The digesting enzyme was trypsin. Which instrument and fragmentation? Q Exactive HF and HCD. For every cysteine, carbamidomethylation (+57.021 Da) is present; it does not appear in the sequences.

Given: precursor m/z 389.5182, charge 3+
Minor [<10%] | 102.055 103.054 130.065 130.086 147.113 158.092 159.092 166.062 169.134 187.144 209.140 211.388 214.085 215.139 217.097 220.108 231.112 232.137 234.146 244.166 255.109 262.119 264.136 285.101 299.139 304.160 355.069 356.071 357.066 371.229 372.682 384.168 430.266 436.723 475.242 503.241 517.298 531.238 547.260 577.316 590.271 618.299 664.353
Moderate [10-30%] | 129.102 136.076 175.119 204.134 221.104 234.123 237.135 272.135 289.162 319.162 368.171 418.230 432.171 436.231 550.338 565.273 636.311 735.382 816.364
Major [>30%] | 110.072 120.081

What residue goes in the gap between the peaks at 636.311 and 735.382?
The gap amounts to 99.071; the matching residue is valine (V) at residue mass 99.068.

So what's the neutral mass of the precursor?
First m/z − 1.00728, then × 3: 1165.533 Da.

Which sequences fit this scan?
FM[+15.9949]HVAEFNR (99%)

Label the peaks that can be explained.
175.119 = y1, 289.162 = y2, 436.231 = y3, 565.273 = y4, 636.311 = y5, 735.382 = y6, 436.723 = y7(2+), 432.171 = b3, 531.238 = b4, 158.092 = y1-NH3, 272.135 = y2-NH3, 547.260 = y4-H2O, 618.299 = y5-H2O, 231.112 = b2-CH4SO, 368.171 = b3-CH4SO, 503.241 = a4, 209.140 = int HV-CO, 234.123 = int FN-CO, 237.135 = int HV, 262.119 = int FN, 285.101 = int M[+15.9949]H, 384.168 = int M[+15.9949]HV, 102.055 = imm E, 110.072 = imm H, 120.081 = imm F

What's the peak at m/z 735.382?
The ion at m/z 735.382 is y6, corresponding to the last 6 residues (VAEFNR), charge 1+.